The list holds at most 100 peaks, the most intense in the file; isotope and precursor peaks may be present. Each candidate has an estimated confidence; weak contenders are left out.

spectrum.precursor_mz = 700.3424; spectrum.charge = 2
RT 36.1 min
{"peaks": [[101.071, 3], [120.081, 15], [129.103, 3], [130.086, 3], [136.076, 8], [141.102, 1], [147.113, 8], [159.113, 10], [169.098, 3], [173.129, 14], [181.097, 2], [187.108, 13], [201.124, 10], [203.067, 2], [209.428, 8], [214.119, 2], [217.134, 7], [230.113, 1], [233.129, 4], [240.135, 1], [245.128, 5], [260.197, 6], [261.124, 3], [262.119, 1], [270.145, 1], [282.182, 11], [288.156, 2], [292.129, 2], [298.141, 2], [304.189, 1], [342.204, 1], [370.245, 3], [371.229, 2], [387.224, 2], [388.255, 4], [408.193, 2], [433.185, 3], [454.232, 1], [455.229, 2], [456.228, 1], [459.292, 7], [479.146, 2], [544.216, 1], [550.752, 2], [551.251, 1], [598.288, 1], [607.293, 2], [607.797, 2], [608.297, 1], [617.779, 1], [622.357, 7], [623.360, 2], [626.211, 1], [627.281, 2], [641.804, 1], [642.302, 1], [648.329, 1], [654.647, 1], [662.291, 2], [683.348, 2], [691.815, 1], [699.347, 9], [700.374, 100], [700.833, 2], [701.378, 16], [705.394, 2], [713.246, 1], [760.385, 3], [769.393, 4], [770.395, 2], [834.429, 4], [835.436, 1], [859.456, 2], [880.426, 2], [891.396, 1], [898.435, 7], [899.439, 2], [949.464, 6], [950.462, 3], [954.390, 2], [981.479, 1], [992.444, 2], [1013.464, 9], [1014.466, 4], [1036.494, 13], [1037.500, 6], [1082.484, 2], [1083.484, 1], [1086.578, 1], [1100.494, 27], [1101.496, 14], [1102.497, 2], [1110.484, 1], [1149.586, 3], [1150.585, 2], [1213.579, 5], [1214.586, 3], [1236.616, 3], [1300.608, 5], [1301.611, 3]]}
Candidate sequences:
- VSLSDEM[+15.9949]YAQLK - 99%
PTMs: oxidation on M7; Calculated monoisotopic mass: 1398.6701 Da; Mass error: +0.1 ppm; Matched intensity: 55%; Bond coverage: 11 of 11; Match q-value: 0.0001; Source protein: Sulfite reductase [ferredoxin] (sir, P72854); Protein positions: 600-611; Protein's organism: Synechocystis sp.; Precursor neutral mass: 1398.670 Da; Order not shown by the fragments: none
What each peak is: 1100.494 = y9 | 173.129 = internal SL-CO | 1101.496 = y9 isotope | 1036.494 = y9-CH4SO | 187.108 = b2 | 282.182 = b3-H2O | 201.124 = internal SL | 159.113 = a2 | 1013.464 = y8 | 136.076 = Imm-Y | 147.113 = y1 | 622.357 = y5 | 459.292 = y4 | 898.435 = y7 | 260.197 = y2 | 949.464 = y8-CH4SO | 1037.500 = y9-CH4SO isotope | 1213.579 = y10 | 1300.608 = y11 | 769.393 = y6 | 388.255 = y3 | 1014.466 = y8 isotope | 129.103 = y1-H2O | 169.098 = b2-H2O | 950.462 = y8-CH4SO isotope | 1301.611 = y11 isotope | 370.245 = y3-H2O | 130.086 = y1-NH3 | 1236.616 = y11-CH4SO | 1149.586 = y10-CH4SO | 1214.586 = y10 isotope | 101.071 = Imm-Q | 1102.497 = y9 2nd isotope | 607.293 = y10 2+ | 1082.484 = y9-H2O | 899.439 = y7 isotope | 371.229 = y3-NH3 | 1150.585 = y10-CH4SO isotope | 607.797 = y10 2+ isotope | 288.156 = internal SLS | 623.360 = y5 isotope | 203.067 = internal SD | 387.224 = b4 | 880.426 = y7-H2O | 705.394 = y6-CH4SO | 550.752 = y9 2+ | 479.146 = internal SDEM[+15.9949] | 770.395 = y6 isotope | 270.145 = internal SLS-H2O | 641.804 = y11-H2O 2+ | 608.297 = y10 2+ 2nd isotope | 551.251 = y9 2+ isotope | 642.302 = y11-H2O 2+ isotope | 598.288 = y10-H2O 2+ | 1083.484 = y9-H2O isotope

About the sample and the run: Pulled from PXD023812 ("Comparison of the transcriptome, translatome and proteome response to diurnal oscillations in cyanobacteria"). The material is from Synechocystis sp. PCC 6803 substr. GT-I. Conditions of this sample: strain: PCC 6803 substrain GT-I; material: cells; medium: BG-11; setting: turbidostat photobioreactor, artificial day-night light regime, 7% CO2. Enzyme: trypsin. Data were collected with HCD fragmentation on Q Exactive HF.